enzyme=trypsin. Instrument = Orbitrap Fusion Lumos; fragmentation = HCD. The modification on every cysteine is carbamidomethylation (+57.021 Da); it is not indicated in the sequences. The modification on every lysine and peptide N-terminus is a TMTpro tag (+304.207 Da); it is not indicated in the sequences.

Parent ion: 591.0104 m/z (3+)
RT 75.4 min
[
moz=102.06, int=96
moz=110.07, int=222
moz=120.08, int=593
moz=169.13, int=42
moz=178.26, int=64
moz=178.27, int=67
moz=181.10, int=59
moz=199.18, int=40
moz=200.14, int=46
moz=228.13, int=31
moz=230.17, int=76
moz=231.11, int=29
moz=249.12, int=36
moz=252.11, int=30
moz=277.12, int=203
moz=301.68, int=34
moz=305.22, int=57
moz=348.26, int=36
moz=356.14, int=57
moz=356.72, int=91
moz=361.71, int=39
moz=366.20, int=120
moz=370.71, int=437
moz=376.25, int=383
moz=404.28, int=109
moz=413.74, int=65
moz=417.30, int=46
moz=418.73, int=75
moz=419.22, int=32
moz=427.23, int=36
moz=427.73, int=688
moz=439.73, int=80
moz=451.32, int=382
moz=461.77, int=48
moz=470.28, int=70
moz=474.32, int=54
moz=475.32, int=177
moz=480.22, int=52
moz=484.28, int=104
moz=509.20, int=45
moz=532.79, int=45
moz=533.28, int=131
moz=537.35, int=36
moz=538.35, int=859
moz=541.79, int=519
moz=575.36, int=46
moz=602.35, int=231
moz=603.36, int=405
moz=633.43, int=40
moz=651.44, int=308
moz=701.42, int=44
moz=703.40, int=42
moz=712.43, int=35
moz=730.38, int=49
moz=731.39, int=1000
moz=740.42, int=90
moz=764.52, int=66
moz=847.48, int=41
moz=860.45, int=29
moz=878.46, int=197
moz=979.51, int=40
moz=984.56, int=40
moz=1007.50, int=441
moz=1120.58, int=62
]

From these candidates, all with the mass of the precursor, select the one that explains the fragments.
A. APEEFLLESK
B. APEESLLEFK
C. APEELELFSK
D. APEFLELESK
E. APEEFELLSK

Choice E (APEEFELLSK). How many b and y ions does each candidate match? 6 for A, 4 for B, 5 for C, 4 for D and 10 for E.

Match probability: 99%
Fragment matches: 102.06 is Imm-E, 120.08 is Imm-F, 249.12 is internal EF-CO, 277.12 is internal EF, 305.22 is cleaved tag, 348.26 is a1, 356.14 is internal PEE, 376.25 is b1, 451.32 is y1, 538.35 is y2, 602.35 is b3, 633.43 is y3-H2O, 651.44 is y3, 703.40 is a4, 731.39 is b4, 764.52 is y4, 860.45 is b5-H2O, 878.46 is b5, 979.51 is a6, 1007.50 is b6, 1120.58 is b7